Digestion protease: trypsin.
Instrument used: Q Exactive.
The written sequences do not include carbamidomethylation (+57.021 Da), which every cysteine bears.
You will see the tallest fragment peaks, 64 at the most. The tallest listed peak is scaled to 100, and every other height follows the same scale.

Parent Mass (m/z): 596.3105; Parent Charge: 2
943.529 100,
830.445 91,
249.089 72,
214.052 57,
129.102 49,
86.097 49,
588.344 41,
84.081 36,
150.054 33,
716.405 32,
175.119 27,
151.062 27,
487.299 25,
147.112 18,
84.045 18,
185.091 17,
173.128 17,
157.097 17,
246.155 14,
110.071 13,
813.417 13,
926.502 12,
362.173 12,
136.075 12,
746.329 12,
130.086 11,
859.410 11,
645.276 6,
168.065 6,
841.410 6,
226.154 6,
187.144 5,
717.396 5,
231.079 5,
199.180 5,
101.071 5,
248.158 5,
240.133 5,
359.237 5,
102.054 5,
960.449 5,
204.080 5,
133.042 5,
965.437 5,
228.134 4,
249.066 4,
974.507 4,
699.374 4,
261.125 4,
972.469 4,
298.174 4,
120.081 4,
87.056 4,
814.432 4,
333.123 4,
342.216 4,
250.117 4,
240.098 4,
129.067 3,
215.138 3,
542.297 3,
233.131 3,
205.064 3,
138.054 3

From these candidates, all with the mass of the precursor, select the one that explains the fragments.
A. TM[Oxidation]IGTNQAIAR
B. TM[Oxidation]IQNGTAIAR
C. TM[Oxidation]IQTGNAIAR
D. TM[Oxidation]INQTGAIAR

D

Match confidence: firm, 99%
Ions assigned: {"y(9)": 943.529, "y(8)": 830.445, "b(2)": 249.089, "L/I immonium": 86.097, "y(6)": 588.344, "y(7)": 716.405, "y(1)": 175.119, "y(5)": 487.299, "Q-NH3 immonium": 84.045, "b(2)-CH4SO": 185.091, "y(2)": 246.155, "y(8)-NH3": 813.417, "y(9)-NH3": 926.502, "b(3)": 362.173, "b(2)-H2O": 231.079, "Q immonium": 101.071, "y(3)": 359.237, "int IN": 228.134, "y(7)-NH3": 699.374, "int M[Oxidation]I": 261.125, "b(3)-CH4SO": 298.174, "N immonium": 87.056, "y(3)-NH3": 342.216, "int GA": 129.067, "int M[Oxidation]I-CO": 233.131}